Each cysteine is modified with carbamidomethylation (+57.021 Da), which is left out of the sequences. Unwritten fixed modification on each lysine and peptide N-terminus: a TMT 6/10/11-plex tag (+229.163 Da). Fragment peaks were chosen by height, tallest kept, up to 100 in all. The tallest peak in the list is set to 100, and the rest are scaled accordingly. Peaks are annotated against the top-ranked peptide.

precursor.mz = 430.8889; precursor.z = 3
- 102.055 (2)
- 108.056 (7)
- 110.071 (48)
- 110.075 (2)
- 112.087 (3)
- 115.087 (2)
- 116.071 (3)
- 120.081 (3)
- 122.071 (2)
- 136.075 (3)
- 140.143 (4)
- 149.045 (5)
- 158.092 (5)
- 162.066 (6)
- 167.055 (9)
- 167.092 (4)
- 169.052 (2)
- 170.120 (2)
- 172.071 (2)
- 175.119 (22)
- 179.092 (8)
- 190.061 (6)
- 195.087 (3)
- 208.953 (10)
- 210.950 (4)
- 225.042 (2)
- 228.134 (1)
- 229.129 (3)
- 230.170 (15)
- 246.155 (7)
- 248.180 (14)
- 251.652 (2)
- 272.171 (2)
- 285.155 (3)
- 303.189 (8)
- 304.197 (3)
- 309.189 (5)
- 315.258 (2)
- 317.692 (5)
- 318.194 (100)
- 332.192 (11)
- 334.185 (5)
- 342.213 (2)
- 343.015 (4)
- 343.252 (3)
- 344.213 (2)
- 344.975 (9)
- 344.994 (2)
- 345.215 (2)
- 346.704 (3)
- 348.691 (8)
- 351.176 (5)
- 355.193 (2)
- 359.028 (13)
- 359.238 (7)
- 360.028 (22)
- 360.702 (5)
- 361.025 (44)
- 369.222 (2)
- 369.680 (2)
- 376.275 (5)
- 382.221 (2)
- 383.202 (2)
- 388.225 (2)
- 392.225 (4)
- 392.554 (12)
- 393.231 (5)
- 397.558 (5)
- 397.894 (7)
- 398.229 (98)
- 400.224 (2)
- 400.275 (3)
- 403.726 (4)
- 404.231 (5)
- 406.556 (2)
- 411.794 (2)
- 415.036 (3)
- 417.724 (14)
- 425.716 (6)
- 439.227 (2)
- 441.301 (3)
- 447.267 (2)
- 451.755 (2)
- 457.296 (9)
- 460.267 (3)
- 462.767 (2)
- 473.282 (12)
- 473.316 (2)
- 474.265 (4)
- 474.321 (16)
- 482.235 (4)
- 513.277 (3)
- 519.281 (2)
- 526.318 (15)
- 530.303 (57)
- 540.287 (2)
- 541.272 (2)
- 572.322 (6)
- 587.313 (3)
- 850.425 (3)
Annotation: H immonium = 110.071, R-17 immonium = 112.087, y1-17 = 158.092, HG-28 internal = 167.092, GN internal = 172.071, y1 = 175.119, HG internal = 195.087, NL internal = 228.134, y2-17 = 229.129, tag ion = 230.170, y2 = 246.155, GNL internal = 285.155, a1 = 315.258, b5-98^2+ = 332.192, y6^2+ = 334.185, y3-17 = 342.213, b1 = 343.252, y3 = 359.238, b6-98^2+ = 360.702, p-98^3+ = 398.229, b2 = 400.275, b7-98^2+ = 417.724, y9-98^2+ = 425.716, b3 = 457.296, y4 = 473.282, b8-98^2+ = 474.265, y5-17 = 513.277, b4-98 = 526.318, y5 = 530.303, y9-98 = 850.425
ID: LGGS[Phospho]HGNLAR
Confidence: 99%
Mods: phosphorylation on S4 | Mass error: +0.3 ppm | Matched intensity: 46% | Cleavages seen: 9 of 9 | Taxon: Danio rerio | Measured neutral mass: 1289.645 Da | Order not fixed by the main ion series: none

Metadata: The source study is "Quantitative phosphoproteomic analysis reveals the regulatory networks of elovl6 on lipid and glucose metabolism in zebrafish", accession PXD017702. Derived from Danio rerio. The study asks how loss of the fatty acid elongase elovl6 rewires lipid and glucose metabolism in zebrafish liver. Livers of wild-type and elovl6 knockout fish (three fish pooled per sample, three samples per genotype) were analysed by transcriptomics, TMT proteomics and TMT phosphoproteomics. These runs are high-pH fractions of one TMT-labelled, phosphopeptide-enriched pool holding both genotypes. Liver lysis in 8 M urea, trypsin digestion, TMT labelling and pooling, high-pH reverse-phase fractionation into 6 fractions, IMAC phosphopeptide enrichment; nanoLC (EASY-nLC 1000) Q Exactive Plus DDA, HCD. Recorded for this sample: material: liver; extract: IMAC phosphopeptide enrichment; tmt mix: wild type and elovl6 knockout livers. Enzyme used for proteolysis: trypsin. For these measurements the instrument was Q Exactive Plus and fragmentation was done by HCD.